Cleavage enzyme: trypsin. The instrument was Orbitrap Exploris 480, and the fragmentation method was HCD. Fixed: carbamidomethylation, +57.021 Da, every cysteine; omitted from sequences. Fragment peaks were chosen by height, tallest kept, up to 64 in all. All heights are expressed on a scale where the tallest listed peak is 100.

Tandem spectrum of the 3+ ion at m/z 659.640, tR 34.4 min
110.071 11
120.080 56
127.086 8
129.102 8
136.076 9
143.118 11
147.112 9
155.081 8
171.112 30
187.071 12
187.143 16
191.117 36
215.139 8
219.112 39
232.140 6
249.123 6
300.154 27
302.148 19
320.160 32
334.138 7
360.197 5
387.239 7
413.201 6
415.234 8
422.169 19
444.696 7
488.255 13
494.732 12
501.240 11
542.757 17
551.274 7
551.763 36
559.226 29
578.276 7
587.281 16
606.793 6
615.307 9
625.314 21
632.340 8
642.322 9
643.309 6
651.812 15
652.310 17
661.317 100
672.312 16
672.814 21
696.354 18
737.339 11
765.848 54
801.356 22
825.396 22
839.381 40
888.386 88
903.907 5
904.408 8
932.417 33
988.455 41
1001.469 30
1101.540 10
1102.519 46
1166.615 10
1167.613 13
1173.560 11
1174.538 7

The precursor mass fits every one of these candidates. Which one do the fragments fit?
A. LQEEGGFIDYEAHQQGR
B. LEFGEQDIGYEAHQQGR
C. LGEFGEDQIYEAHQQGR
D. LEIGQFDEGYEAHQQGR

LGEFGEDQIYEAHQQGR, labeled C. b and y ions that find a matching peak: 10 for A, 11 for B, 20 for C and 11 for D.

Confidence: very strong, 99%
Labelled peaks: 232.140 -> y2, 360.197 -> y3, 488.255 -> y4, 625.314 -> y5, 696.354 -> y6, 825.396 -> y7, 413.201 -> y7 2+, 988.455 -> y8, 494.732 -> y8 2+, 1101.540 -> y9, 551.274 -> y9 2+, 615.307 -> y10 2+, 672.814 -> y11 2+, 737.339 -> y12 2+, 765.848 -> y13 2+, 839.381 -> y14 2+, 903.907 -> y15 2+, 932.417 -> y16 2+, 171.112 -> b2, 300.154 -> b3, 542.757 -> y9-NH3 2+, 606.793 -> y10-NH3 2+, 143.118 -> a2, 334.138 -> internal-GEF, 110.071 -> immonium H, 120.080 -> immonium F, 136.076 -> immonium Y, 904.408 -> y15 2+ 13C